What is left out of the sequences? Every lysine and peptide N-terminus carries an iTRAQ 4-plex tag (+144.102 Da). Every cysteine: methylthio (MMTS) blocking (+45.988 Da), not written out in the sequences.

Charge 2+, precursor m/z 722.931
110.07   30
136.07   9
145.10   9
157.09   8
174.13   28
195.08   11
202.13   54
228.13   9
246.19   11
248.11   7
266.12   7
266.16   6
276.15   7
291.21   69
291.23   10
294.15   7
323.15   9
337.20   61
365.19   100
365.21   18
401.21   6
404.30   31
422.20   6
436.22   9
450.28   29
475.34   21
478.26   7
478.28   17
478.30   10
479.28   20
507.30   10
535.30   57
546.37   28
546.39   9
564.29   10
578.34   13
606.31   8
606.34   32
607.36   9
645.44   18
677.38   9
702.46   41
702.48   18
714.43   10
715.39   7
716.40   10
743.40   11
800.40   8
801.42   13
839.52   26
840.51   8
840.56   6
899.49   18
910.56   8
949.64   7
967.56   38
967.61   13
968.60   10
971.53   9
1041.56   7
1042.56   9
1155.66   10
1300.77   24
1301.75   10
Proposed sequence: GYIGAHGVAALK
Confidence: confident, 99%
Not ruled out: none close
Molecular formula: C61[13C]6H109N17[15N]2O16; Calculated mass: 1443.8442 Da; Bonds covered: 9 of 11; Protein's organism: Arabidopsis thaliana; Measured neutral mass: 1443.847 Da; Residues the ladder does not order: G1-Y2, L11-K12
Peak identities:
- 404.30: y2
- 475.34: y3
- 546.37: y4
- 645.44: y5
- 702.46: y6
- 839.52: y7
- 910.56: y8
- 967.56: y9
- 365.19: b2
- 478.28: b3
- 535.30: b4
- 606.34: b5
- 743.40: b6
- 800.40: b7
- 899.49: b8
- 1041.56: b10
- 337.20: a2
- 450.28: a3
- 507.30: a4
- 578.34: a5
- 714.43: precursor-NH3(2+)
- 294.15: int. HGV

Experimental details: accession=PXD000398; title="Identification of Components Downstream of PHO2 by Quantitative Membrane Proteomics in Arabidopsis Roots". Organism(s): Arabidopsis thaliana. The study searched for proteins downstream of the ubiquitin-conjugating enzyme PHO2 in Arabidopsis roots. It used iTRAQ-labelled quantitative membrane proteomics, comparing wild type and the pho2 mutant under two phosphate growth conditions, with SCX-fractionated replicate sets. Sample conditions: material: root; fraction: SCX fraction 48. Digestion of the proteins employed trypsin. Measured on TripleTOF 5600.